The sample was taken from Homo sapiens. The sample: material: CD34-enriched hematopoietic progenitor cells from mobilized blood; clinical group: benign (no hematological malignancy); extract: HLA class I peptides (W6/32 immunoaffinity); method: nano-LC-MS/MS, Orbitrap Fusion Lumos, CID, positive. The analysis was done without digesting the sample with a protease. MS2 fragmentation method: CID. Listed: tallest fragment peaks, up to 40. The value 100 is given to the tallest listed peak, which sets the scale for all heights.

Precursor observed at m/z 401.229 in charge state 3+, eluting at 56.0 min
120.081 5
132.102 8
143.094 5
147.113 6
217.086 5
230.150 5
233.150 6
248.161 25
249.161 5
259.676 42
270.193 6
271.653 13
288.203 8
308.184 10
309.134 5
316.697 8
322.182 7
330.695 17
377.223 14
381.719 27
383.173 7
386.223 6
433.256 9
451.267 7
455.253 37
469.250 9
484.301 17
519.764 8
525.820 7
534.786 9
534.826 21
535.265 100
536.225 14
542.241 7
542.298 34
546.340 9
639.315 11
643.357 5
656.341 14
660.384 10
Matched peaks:
147.11,y1
248.16,y2
542.30,y4
271.65,y4^2
656.34,y5
270.19,b2
433.26,b3
546.34,b4
660.38,b5
330.70,b5^2
230.15,y2-H2O
377.22,y3-H2O
639.32,y5-NH3
643.36,b5-NH3
322.18,b5-NH3^2
469.25,b7-NH3^2
120.08,F immonium
Matches:
1. LRYLNFFTK, very high
Modified residues: none | Chemical formula: C59H88N14O13 | Cleavages seen: 6 of 8 | Protein match: Proliferating cell nuclear antigen (PCNA, P12004) | Residues: 209-217 | Neutral mass: 1200.665 Da | Order not shown by the fragments: L1-R2